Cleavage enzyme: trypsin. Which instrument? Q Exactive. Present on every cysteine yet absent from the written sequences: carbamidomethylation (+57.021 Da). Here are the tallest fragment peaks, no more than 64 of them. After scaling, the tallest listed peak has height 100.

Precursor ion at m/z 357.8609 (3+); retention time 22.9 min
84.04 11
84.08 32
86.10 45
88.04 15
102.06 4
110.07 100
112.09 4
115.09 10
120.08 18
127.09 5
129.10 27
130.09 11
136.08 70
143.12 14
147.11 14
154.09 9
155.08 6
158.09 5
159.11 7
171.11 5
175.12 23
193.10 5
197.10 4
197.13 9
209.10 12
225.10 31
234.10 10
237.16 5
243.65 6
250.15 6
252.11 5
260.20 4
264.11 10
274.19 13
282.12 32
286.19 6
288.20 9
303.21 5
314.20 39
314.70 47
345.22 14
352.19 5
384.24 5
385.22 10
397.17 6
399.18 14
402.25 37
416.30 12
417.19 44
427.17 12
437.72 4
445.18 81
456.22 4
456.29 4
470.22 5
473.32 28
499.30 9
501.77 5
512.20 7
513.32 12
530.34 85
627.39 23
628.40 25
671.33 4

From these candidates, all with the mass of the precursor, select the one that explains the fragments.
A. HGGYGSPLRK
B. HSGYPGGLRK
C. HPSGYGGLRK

B fits best. Matches (b and y ions) = 4 for A, 11 for B and 6 for C.

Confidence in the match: high
Peak annotations:
84.08,Imm-K-NH3
86.10,Imm-L/I
110.07,Imm-H
112.09,Imm-R-NH3
127.09,internal PG-CO
129.10,y1-H2O
130.09,y1-NH3
136.08,Imm-Y
143.12,internal GL-CO
147.11,y1
155.08,internal PG
171.11,internal GL
197.10,a2
225.10,b2
237.16,y4++
264.11,b3-H2O
282.12,b3
286.19,y2-NH3
303.21,y2
314.20,y6++
384.24,internal GGLR
416.30,y3
417.19,a4
427.17,b4-H2O
445.18,b4
456.29,y4-NH3
473.32,y4
513.32,y5-NH3
530.34,y5
627.39,y6